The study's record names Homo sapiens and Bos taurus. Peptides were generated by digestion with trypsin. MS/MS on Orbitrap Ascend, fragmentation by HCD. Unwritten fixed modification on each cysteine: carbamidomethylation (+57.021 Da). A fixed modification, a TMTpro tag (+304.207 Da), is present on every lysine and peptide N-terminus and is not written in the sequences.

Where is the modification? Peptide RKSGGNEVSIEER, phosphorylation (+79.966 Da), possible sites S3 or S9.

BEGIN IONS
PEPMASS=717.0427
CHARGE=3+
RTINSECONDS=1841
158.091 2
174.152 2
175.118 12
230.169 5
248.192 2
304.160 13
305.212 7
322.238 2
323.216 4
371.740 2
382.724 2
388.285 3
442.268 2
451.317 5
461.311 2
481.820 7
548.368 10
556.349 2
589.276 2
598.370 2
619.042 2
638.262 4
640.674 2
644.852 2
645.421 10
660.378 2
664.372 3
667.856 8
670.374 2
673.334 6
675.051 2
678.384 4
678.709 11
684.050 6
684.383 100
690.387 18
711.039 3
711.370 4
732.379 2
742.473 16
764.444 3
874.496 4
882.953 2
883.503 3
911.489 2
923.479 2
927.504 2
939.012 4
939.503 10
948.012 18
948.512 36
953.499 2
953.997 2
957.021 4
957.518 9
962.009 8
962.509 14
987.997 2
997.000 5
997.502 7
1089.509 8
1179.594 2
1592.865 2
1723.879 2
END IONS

It is S3, and not S9, that fits b6 2+ at 644.852, y6 at 732.379 and y10 at 1089.509. The modification is placed on S3, which gives RKS[Phospho]GGNEVSIEER.

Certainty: 0.99
Peak identities:
175.118,y1
304.160,y2
732.379,y6
1089.509,y10
461.311,b1
644.852,b6 2+
923.479,b11 2+
987.997,b12 2+
158.091,y1-NH3
481.820,b3-H3PO4 2+
660.378,b7-H3PO4 2+
874.496,b11-H3PO4 2+
939.012,b12-H3PO4 2+
684.383,prec-H3PO4 3+
711.039,prec-H2O 3+
711.370,prec-NH3 3+
305.212,tag ion